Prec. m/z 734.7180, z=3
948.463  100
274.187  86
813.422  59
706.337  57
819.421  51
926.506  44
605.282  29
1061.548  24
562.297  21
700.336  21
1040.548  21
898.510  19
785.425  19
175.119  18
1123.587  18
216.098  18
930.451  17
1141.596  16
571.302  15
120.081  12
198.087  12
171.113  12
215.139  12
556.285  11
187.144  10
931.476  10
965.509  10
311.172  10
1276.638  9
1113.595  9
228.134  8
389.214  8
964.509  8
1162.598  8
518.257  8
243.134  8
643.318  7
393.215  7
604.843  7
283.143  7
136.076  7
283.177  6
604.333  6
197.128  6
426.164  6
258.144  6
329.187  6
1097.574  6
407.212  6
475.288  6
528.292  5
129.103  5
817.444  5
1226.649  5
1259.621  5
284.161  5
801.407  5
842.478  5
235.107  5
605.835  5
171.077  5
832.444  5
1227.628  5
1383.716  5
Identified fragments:
- y1 +R, 175.119
- y2 +V, 274.187
- y3 +D, 389.214
- y4 +E, 518.257
- y6 +TS, 706.337
- y7 +L, 819.421
- y8 +E, 948.463
- y9 +I, 1061.548
- y10 +T, 1162.598
- y11 +N, 1276.638
- b5, 556.285
- b6 +S, 643.318
- b7 +G, 700.336
- b8 +L, 813.422
- b8(2+), 407.212
- b9 +L, 926.506
- b10 +N, 1040.548
- b11 +T, 1141.596
- b11(2+), 571.302
- b13 +IE, 1383.716
- y7-H2O, 801.407
- y8-H2O, 930.451
- y11-NH3, 1259.621
- b11-H2O, 1123.587
- b11-H2O(2+), 562.297
- a5, 528.292
- a8, 785.425
- a9, 898.510
- a11, 1113.595
- GL internal, 171.113
- TI-CO internal, 187.144
- TI-H2O internal, 197.128
- NT-H2O internal, 198.087
- TI internal, 215.139
- NT internal, 216.098
- QV internal, 228.134
- IE internal, 243.134
- SGL internal, 258.144
Possible sequences:
1. GRDQVSGLLNTIELTSEDVR (99%)
Modifications: none | Formula: C91H156N28O35 | Calculated monoisotopic mass: 2201.1288 Da | Mass error: +1.5 ppm | Explained intensity: 80% | Bonds covered: 14 of 19 | Species: Helicobacter cinaedi | Measured neutral mass: 2201.132 Da

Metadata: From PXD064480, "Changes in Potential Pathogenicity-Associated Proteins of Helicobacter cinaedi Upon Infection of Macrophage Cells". The sample under study is from Helicobacter cinaedi CCUG 18818 = ATCC BAA-847. Conditions of this sample: strain: ATCC BAA-847. Digestion was done with trypsin. Tandem mass spectra were obtained on Q Exactive HF.